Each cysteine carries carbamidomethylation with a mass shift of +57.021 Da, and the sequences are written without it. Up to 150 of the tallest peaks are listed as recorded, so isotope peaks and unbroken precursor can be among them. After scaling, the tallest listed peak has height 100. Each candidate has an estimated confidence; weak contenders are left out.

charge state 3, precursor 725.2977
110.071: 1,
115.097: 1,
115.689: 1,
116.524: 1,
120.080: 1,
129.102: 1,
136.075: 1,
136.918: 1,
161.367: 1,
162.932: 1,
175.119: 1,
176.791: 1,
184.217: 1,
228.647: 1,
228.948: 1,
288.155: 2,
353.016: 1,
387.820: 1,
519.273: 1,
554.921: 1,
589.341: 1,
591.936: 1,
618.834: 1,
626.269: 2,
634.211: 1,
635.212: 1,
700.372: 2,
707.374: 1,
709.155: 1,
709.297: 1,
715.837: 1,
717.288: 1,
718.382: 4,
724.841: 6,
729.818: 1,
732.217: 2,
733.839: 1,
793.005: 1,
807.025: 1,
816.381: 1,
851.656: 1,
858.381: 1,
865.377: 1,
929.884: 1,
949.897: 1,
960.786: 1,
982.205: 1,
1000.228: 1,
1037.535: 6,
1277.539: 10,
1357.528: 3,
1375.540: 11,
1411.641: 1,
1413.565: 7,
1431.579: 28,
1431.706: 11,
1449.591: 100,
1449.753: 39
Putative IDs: {"MVMTMMWQCHLSSSECR": "60%"}
Measured neutral mass: 2172.871 Da
Peak assignments:
m/z 110.071: imm H
m/z 175.119: y1
m/z 288.155: internal LSS
m/z 1431.579: b11-H2O
m/z 1449.591: b11

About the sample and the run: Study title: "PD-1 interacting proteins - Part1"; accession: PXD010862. Derived from Mus musculus. Sample details: material: CD4+ effector T cells; extract: Strep-Tactin affinity purification of PD-1 complexes. The digestion used trypsin. Acquisition was done on Orbitrap Fusion Lumos. Peaks come from MaxQuant's processed lists, in which most multiply charged fragments are given as 1+.